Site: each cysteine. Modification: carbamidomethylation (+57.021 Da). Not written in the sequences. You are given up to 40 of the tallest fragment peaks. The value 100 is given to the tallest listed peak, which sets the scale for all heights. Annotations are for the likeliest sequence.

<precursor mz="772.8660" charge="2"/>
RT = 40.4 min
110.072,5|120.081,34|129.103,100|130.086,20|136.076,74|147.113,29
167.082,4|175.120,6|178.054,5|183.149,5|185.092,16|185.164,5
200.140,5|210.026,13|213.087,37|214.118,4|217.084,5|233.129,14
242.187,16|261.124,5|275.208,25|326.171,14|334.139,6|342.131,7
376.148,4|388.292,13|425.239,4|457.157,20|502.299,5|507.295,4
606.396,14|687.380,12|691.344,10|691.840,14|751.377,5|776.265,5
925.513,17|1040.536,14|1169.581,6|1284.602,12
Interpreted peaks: 147.113 [y1+], 275.208 [y2+], 388.292 [y3+], 606.396 [y5+], 925.513 [y8+], 1040.536 [y9+], 1169.581 [y10+], 1284.602 [y11+], 691.344 [y12++], 261.124 [b2+], 376.148 [b3+], 129.103 [y1-H2O+], 130.086 [y1-NH3+], 233.129 [a2+], 185.092 [PD-CO internal], 213.087 [PD internal], 242.187 [LK internal], 334.139 [FDA internal], 342.131 [PDE internal], 457.157 [PDEN[+0.9840] internal], 120.081 [immonium F], 136.076 [immonium Y], 691.840 [y12++ isotope]
Peptide: YPDEN[+0.9840]GFDAFLKK, secure
Modified residues: deamidation on N5
Calculated mass: 1543.7195 Da

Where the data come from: The specimen is from Homo sapiens. Experimental condition: material: ejaculated spermatozoa. enzyme=trypsin. Peptides were fragmented with HCD.